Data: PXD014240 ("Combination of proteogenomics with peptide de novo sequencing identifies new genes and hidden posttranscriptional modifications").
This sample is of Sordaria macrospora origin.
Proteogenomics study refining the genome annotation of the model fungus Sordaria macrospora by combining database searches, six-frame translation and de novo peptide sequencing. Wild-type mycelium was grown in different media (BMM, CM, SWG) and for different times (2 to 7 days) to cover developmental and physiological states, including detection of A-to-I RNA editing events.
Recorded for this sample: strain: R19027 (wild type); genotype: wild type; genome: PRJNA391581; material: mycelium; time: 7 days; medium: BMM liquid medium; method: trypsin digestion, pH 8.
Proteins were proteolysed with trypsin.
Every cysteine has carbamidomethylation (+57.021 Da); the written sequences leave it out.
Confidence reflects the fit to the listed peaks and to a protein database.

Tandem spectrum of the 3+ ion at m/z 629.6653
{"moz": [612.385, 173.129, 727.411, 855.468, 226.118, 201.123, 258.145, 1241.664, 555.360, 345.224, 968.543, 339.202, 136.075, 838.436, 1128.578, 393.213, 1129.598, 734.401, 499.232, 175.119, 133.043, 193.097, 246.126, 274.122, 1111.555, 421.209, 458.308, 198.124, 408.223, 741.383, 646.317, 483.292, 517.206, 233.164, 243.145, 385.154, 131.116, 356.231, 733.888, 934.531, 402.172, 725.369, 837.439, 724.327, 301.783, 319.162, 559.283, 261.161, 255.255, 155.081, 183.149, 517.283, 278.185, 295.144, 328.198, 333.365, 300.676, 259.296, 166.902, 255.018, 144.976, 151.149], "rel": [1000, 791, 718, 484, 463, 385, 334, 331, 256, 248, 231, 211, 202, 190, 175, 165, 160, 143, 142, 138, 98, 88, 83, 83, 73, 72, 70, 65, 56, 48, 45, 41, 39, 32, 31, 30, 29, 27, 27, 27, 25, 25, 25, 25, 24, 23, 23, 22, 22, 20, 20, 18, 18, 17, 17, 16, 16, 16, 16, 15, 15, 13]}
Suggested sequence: SIGYPQLCLQDGPLGIR
Conf.: 0.99
Calculated mass: 1885.9720 Da | Mass error: +1.1 ppm | Share of listed intensity explained: 88% | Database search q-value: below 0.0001 | Protein match: Beta-glucosidase cel3A (SMACR_05638, A0A8S8ZIP8) | Position in protein: 76-92 | Protein's organism: Sordaria macrospora
Peak annotations:
- y1, 175.12
- y3, 345.22
- y4, 458.31
- y5, 555.36
- y5²⁺, 278.19
- y6, 612.39
- y7, 727.41
- y8, 855.47
- y9, 968.54
- y10, 1128.58
- y11, 1241.66
- y13²⁺, 733.89
- b2, 201.12
- b3, 258.15
- b4, 421.21
- b6, 646.32
- y3-NH3, 328.20
- y8-NH3, 838.44
- y10-NH3, 1111.56
- y13-NH3²⁺, 725.37
- b7-H2O, 741.38
- a2, 173.13
- a4, 393.21
- internal GP, 155.08
- internal PQ-CO, 198.12
- internal PQ, 226.12
- internal LC-CO, 246.13
- internal LC, 274.12
- internal PQL, 339.20
- internal PQLC, 499.23
- internal CLQD, 517.21
- immonium C(cam), 133.04
- immonium Y, 136.08